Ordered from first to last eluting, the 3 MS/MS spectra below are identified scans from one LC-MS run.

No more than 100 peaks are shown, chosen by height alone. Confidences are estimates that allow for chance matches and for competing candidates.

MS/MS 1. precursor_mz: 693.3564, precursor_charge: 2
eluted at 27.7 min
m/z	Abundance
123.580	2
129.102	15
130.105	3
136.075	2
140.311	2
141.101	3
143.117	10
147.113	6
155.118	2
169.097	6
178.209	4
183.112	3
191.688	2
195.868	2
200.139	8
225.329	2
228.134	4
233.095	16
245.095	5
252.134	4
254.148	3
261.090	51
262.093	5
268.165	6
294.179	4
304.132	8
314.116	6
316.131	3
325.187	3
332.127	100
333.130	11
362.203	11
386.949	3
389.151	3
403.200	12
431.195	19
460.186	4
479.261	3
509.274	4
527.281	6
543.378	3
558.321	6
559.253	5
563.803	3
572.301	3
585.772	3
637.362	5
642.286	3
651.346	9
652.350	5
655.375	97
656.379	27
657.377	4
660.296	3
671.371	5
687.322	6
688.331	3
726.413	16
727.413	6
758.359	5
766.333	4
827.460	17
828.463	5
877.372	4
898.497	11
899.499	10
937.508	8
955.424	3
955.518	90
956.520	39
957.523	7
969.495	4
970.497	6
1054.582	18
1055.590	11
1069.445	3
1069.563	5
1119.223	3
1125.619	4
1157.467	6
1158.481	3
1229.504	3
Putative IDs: {"M(ox)P(ox)AVGATAPPVGSAK": 0.90}
Peaks accounted for: y1 (147.113), y4 (362.203), y6 (558.321), y7 (655.375), y8 (726.413), y9 (827.460), y10 (898.497), y11 (955.518), y12 (1054.582), y13 (1125.619), b2 (261.090), b3 (332.127), b4 (431.195), b6 (559.253), b7 (660.296), y1-H2O (129.102), y2-H2O (200.139), y7-H2O (637.362), y11-H2O (937.508), b3-H2O (314.116), b7-H2O (642.286), a2 (233.095), a3 (304.132), a4 (403.200), internal AP-CO (141.101), internal AP (169.097), internal AVG (228.134), internal PVG (254.148), internal PPV (294.179), internal PPVGSA (509.274), y1-H2O iso1 (130.105), b2 iso1 (262.093), b3 iso1 (333.130), y7 iso1 (656.379), y7 iso2 (657.377), y8 iso1 (727.413), y9 iso1 (828.463), y10 iso1 (899.499), y11 iso1 (956.520), y11 iso2 (957.523), y12 iso1 (1055.590)

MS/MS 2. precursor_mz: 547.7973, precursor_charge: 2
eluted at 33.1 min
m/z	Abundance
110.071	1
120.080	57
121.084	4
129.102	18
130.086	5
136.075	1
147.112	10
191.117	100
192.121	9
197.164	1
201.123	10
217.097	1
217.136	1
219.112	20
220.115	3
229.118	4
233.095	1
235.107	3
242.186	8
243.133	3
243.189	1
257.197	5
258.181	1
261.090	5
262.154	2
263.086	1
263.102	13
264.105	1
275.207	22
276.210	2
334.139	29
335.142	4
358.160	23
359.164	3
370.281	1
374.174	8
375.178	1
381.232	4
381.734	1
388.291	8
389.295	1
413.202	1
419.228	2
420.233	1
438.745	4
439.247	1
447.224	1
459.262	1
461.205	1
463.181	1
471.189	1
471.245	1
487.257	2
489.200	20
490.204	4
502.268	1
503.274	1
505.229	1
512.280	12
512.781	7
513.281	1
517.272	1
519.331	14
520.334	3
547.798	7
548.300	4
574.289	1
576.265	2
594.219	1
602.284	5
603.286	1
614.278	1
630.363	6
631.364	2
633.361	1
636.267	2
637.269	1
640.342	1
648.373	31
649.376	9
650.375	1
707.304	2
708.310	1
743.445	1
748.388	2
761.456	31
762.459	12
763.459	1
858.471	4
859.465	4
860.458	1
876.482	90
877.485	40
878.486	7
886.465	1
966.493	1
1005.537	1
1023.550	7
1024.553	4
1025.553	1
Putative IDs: {"AFDIEMIKK": 0.99}
Peaks accounted for: y1 (147.112), y2 (275.207), y3 (388.291), y4 (519.331), y5 (648.373), y6 (761.456), y6^2+ (381.232), y7 (876.482), y7^2+ (438.745), y8 (1023.550), y8^2+ (512.280), b2 (219.112), b3 (334.139), b4 (447.224), b5 (576.265), b6 (707.304), y1-H2O (129.102), y1-NH3 (130.086), y2-H2O (257.197), y2-NH3 (258.181), y3-H2O (370.281), y5-H2O (630.363), y6-H2O (743.445), y7-H2O (858.471), y8-H2O (1005.537), a2 (191.117), a4 (419.228), prec^2+ (547.798), internal DI-CO (201.123), internal DI (229.118), internal EM-CO (233.095), internal FD-CO (235.107), internal IK (242.186), internal IE (243.133), internal EM (261.090), internal FD (263.102), internal DIE (358.160), internal IEM (374.174), internal IEMI (487.257), internal DIEM (489.200), internal EMIK (502.268), internal FDIE (505.229), immonium F (120.080), immonium F iso1 (121.084), a2 iso1 (192.121), b2 iso1 (220.115), internal IK iso1 (243.189), internal FD iso1 (264.105), y2 iso1 (276.210), b3 iso1 (335.142), internal DIE iso1 (359.164), internal IEM iso1 (375.178), y6^2+ iso1 (381.734), y3 iso1 (389.295), a4 iso1 (420.233), y7^2+ iso1 (439.247), internal DIEM iso1 (490.204), y8^2+ iso1 (512.781), y8^2+ iso2 (513.281), y4 iso1 (520.334), prec^2+ iso1 (548.300), y5-H2O iso1 (631.364), y5 iso1 (649.376), y5 iso2 (650.375), b6 iso1 (708.310), y6 iso1 (762.459), y6 iso2 (763.459), y7 iso1 (877.485), y7 iso2 (878.486), y8 iso1 (1024.553), y8 iso2 (1025.553)

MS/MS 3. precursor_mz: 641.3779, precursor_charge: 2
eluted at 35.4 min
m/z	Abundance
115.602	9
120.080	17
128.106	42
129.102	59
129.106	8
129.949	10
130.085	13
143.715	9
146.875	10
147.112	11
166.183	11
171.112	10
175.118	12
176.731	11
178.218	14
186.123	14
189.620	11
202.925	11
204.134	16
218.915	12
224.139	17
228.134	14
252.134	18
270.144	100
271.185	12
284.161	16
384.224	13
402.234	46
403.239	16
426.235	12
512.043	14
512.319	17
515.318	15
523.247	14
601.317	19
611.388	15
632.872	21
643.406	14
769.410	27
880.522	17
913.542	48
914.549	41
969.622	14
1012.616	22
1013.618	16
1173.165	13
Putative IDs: {"(ac)-LNVGGGVKIPTGK": 0.85}
Peaks accounted for: y1 (147.112), y2 (204.134), y4 (402.234), y5 (515.318), y10 (913.542), y11 (1012.616), b2 (270.144), b4 (426.235), b8^2+ (384.224), b9 (880.522), y1-H2O (129.102), y1-NH3 (130.085), y2-H2O (186.123), b2-H2O (252.134), b6-NH3 (523.247), a1 (128.106), y4 iso1 (403.239), y10 iso1 (914.549), y11 iso1 (1013.618)

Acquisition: The sample analysed here came from Flavobacterium johnsoniae UW101. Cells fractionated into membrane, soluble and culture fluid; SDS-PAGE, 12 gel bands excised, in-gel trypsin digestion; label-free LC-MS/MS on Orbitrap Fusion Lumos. Conditions of this sample: strain: UW101; extract: SDS-PAGE gel bands, trypsin digest. The proteins were cleaved with trypsin. Instrument for these spectra: Orbitrap Fusion Lumos.